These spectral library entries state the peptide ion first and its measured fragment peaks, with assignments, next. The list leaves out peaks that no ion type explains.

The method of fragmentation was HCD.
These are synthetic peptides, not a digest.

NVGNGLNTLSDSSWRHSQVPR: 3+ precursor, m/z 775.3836
```text
101.070 [0.13] immonium Q
110.071 [0.64] immonium H
159.091 [0.45] immonium W
175.119 [0.65] y1
186.124 [1.00] y3²⁺
214.118 [0.33] b2
255.145 [0.20] y2-NH3
272.171 [0.28] y2
315.168 [0.19] internal SQV
611.312 [0.16] y10-H2O²⁺
620.323 [0.58] y10²⁺
669.341 [0.14] b7
721.348 [0.19] y12²⁺
723.386 [0.22] y6
828.420 [0.14] y14²⁺
885.434 [0.17] y15²⁺
970.491 [0.49] b10
1027.512 [0.15] y18²⁺
1239.625 [0.14] y10
```
Probability correct: 0.90

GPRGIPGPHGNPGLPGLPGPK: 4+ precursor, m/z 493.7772
```text
110.071 [0.02] immonium H
129.102 [0.05] y1-H2O
130.086 [0.01] y1-NH3
147.112 [0.03] y1
155.082 [0.04] b2
244.165 [0.02] y2
268.164 [0.03] internal GIP
333.203 [0.71] y7²⁺
398.239 [0.19] y4
398.876 [0.01] b13³⁺
422.237 [0.01] internal PGLPG
435.241 [0.04] b9²⁺
463.750 [0.03] b10²⁺
481.289 [0.06] b5
487.932 [0.02] b16³⁺
511.323 [0.03] y5
520.773 [0.66] b11²⁺
568.347 [0.13] y6
569.302 [0.02] b12²⁺
589.296 [0.05] b13-NH3²⁺
597.810 [1.00] b13²⁺
635.369 [0.01] b7
645.842 [0.02] b14-NH3²⁺
654.352 [0.34] b14²⁺
665.398 [0.61] y7
869.473 [0.02] b9
926.486 [0.01] b10
```
Probability correct: 0.99